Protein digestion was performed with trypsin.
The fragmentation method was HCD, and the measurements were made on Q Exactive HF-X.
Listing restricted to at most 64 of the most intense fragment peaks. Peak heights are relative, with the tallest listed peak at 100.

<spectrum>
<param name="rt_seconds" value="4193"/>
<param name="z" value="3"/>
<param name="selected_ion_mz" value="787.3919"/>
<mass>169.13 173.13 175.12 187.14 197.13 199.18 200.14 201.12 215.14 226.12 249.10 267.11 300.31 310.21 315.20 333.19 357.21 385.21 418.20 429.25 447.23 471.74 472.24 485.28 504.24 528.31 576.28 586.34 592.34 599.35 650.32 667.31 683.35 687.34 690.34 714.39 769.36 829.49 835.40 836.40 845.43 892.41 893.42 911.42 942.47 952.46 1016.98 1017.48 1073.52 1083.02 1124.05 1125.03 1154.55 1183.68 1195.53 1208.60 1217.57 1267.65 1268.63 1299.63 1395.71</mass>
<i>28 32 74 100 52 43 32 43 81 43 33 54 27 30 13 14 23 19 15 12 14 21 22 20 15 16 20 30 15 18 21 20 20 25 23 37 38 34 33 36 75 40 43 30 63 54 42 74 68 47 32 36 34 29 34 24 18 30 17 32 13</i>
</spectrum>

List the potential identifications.
ITLESEYEKIKDSTFENWK
Match probability: 99%

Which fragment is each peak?
187.14 -> a2, 197.13 -> b2-H2O, 215.14 -> b2, 310.21 -> b3-H2O, 333.19 -> y2, 357.21 -> internal-IKD, 447.23 -> y3, 576.28 -> y4, 836.40 -> b7, 893.42 -> y7-H2O, 911.42 -> y7, 952.46 -> y15^2+, 1016.98 -> y16^2+, 1017.48 -> y16^2+ M+1, 1073.52 -> y17^2+, 1124.05 -> y18^2+, 1154.55 -> y9, 1267.65 -> y10, 1395.71 -> y11

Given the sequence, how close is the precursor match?
The m/z calculates to 787.3934, so the error is -1.9 ppm.

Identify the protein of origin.
Cytochrome c oxidase assembly protein COX16 homolog, mitochondrial (Cox16, Q9CR63), residues 61 to 79 (shared; other genes: 2).

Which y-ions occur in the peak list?
y2, y3, y4, y7, y9, y10, y11, y15, y16, y17 and y18.